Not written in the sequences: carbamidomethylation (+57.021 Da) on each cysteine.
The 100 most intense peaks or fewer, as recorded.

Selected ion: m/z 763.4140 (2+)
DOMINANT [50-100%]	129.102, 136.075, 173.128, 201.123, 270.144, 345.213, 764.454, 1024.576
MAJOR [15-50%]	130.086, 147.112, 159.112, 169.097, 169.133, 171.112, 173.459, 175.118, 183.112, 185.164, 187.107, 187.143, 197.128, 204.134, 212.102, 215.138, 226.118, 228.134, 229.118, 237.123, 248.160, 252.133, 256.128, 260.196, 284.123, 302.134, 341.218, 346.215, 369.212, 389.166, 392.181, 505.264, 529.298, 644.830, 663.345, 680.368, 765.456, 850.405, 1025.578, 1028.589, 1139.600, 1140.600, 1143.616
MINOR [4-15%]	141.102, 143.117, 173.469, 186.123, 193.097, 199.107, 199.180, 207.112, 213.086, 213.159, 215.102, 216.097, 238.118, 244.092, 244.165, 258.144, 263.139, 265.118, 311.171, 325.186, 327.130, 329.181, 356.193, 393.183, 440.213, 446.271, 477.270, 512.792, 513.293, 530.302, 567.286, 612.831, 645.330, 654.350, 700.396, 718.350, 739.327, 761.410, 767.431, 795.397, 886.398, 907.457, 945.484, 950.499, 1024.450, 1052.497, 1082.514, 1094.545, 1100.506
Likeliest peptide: LSSVDPNLQNIPTK, secure, 99%
Modifications: none; Chemical formula: C66H112N18O23; Monoisotopic mass: 1524.8148 Da; Share of listed intensity explained: 38%; Bonds covered: 7 of 13; Stretches of unproven order: L1-S2, S3-V4, P6-L8, Q9-I11
Peak annotations:
m/z 129.102: y1-18
m/z 130.086: y1-17
m/z 147.112: y1
m/z 173.128: a2
m/z 183.112: b2-18
m/z 201.123: b2
m/z 248.160: y2
m/z 270.144: b3-18
m/z 284.123: internal-SVD-18
m/z 302.134: internal-SVD
m/z 325.186: internal-PNL
m/z 327.130: internal-DPN
m/z 345.213: y3
m/z 346.215: y3 isotope
m/z 356.193: internal-NLQ
m/z 369.212: b4-18
m/z 389.166: internal-SSVD
m/z 440.213: internal-DPNL
m/z 512.792: y9^2
m/z 513.293: y9^2 isotope
m/z 567.286: internal-PNLQN
m/z 654.350: y12-18^2
m/z 680.368: internal-PNLQNI
m/z 700.396: y6
m/z 1024.576: y9
m/z 1025.578: y9 isotope
m/z 1139.600: y10
m/z 1140.600: y10 isotope

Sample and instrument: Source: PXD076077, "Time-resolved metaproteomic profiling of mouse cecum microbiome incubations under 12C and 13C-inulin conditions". The protease used was trypsin. Instrument = Orbitrap Fusion; fragmentation = HCD.